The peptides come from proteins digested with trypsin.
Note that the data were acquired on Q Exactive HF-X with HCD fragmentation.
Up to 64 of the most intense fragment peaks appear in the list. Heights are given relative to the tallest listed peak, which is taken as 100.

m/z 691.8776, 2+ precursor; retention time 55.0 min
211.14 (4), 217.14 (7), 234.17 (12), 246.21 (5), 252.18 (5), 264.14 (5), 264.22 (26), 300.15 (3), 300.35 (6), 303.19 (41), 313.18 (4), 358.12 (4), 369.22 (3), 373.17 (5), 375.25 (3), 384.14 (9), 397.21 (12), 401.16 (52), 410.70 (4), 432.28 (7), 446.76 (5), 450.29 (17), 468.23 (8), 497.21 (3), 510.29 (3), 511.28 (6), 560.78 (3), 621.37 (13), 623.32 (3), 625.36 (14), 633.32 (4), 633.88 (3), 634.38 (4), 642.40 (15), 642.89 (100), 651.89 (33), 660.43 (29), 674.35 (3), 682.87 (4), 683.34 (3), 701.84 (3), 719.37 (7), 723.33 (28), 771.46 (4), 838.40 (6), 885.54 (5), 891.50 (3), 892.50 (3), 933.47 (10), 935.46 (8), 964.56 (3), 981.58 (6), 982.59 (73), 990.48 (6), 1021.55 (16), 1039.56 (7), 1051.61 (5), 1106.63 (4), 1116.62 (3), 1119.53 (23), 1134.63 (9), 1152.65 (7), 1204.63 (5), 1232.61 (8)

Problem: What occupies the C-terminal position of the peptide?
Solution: Lysine, symbol K.

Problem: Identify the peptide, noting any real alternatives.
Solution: AR(+6)S(ph)PPQPLGELK(+4), probability 99%

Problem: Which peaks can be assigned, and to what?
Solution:
264.22	y2
450.29	y4
660.43	y6
885.54	y8
982.59	y9
234.17	b2
401.16	b3
723.33	b6
410.70	b7++
933.47	b8
990.48	b9
1119.53	b10
1232.61	b11
246.21	y2-H2O
375.25	y3-H2O
432.28	y4-H2O
771.46	y7-NH3
1051.61	y10-H3PO4
217.14	b2-NH3
303.19	b3-H3PO4
384.14	b3-NH3
625.36	b6-H3PO4
313.18	b6-H3PO4++
892.50	b9-H3PO4
446.76	b9-H3PO4++
1021.55	b10-H3PO4
511.28	b10-H3PO4++
1134.63	b11-H3PO4
373.17	a3
1204.63	a11
642.89	precursor-H3PO4++
682.87	precursor-H2O++
211.14	internal PL
300.15	internal LGE
397.21	internal PLGE
510.29	internal PLGEL

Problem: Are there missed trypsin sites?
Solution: The peptide contains none.

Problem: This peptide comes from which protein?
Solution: Uncharacterized protein MISP3 (MISP3, Q96FF7), residues 89 to 100.

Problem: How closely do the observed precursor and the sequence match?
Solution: The calculated m/z comes out at 691.8755, for an error of +3.1 ppm.